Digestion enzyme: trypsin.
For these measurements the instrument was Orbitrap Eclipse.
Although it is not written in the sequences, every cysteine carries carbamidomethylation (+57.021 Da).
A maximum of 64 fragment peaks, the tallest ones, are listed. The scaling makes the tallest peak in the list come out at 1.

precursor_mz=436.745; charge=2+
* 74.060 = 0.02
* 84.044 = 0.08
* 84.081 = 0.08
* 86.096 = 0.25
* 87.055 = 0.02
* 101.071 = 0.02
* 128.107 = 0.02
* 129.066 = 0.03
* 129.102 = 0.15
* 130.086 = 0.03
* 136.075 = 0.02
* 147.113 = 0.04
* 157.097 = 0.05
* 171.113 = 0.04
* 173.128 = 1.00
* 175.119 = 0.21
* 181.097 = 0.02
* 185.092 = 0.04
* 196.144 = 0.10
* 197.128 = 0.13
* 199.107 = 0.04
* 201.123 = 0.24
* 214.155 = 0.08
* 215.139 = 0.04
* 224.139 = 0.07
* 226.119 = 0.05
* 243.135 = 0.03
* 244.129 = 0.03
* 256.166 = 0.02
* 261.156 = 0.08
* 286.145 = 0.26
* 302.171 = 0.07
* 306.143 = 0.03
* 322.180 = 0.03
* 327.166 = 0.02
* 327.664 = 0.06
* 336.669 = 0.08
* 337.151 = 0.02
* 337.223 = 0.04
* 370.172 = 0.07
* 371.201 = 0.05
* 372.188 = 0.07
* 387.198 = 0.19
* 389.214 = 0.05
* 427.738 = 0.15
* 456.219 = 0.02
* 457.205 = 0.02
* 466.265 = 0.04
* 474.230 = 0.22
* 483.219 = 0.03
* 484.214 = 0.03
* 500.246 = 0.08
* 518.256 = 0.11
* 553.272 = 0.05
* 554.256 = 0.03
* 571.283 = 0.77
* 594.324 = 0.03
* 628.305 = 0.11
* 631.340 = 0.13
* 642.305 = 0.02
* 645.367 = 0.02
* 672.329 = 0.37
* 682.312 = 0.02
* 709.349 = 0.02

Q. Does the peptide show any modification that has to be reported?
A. None to report.

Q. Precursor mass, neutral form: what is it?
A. Take the m/z, subtract 1.00728, multiply what remains by 2, and you get 871.475 Da.

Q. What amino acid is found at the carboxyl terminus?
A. K, that is, lysine.

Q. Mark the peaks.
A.
- 147.113: y1
- 261.156: y2
- 389.214: y3
- 518.256: y4
- 631.340: y5
- 129.102: y1-H2O
- 130.086: y1-NH3
- 244.129: y2-NH3
- 371.201: y3-H2O
- 372.188: y3-NH3
- 500.246: y4-H2O
- 224.139: b2-H2O
- 337.223: b3-H2O
- 466.265: b4-H2O
- 594.324: b5-H2O
- 709.349: b6-NH3
- 101.071: a1
- 214.155: a2
- 427.738: precursor-H2O^2+
- 84.044: imm(E-H2O)
- 84.081: imm(K-NH3)
- 86.096: imm(L/I)
- 87.055: imm(N)

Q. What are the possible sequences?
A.
* QLLEQNK | very strong, 99%
Likely co-fragmented peptide: SITPSPDR/2 at m/z 436.73, with y1 175.119, b2 201.123, b3 302.171, y3 387.198, y4 474.230, y5 571.283, y6 672.329